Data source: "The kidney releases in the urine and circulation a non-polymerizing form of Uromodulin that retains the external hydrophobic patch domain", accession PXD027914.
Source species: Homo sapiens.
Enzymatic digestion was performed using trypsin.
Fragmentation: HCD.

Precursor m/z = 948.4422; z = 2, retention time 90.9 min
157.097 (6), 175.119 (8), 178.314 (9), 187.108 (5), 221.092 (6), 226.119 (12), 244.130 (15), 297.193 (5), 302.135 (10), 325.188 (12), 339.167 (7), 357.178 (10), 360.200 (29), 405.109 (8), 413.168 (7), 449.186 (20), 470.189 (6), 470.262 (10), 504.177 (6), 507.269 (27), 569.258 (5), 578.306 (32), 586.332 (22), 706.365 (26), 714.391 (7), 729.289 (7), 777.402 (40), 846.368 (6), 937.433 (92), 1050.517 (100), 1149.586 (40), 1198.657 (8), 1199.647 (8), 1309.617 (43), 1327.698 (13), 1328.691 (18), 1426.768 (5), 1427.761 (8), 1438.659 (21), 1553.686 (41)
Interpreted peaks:
157.10	b_2
175.12	y_1
187.11	internal VS
226.12	b_3-H2O
244.13	b_3
302.14	internal SVD
325.19	b_4-H2O
360.20	y_3
405.11	internal DEC(+57.02)
504.18	internal VDEC(+57.02)
507.27	y_4
569.26	b_6-H2O
578.31	y_5
706.37	y_6
729.29	b_7-H2O
777.40	y_7
846.37	b_8
937.43	y_8
1050.52	y_9
1149.59	y_10
1309.62	y_11
1438.66	y_12
1553.69	y_13
Ranked matches: {"GVSVDEC(+57.02)VLC(+57.02)AQAFGQR": "99%"}
PTMs: carbamidomethylation on C7 and carbamidomethylation on C10; Calculated monoisotopic mass: 1894.8666 Da; Protein match: Formimidoyltransferase-cyclodeaminase (FTCD, O95954)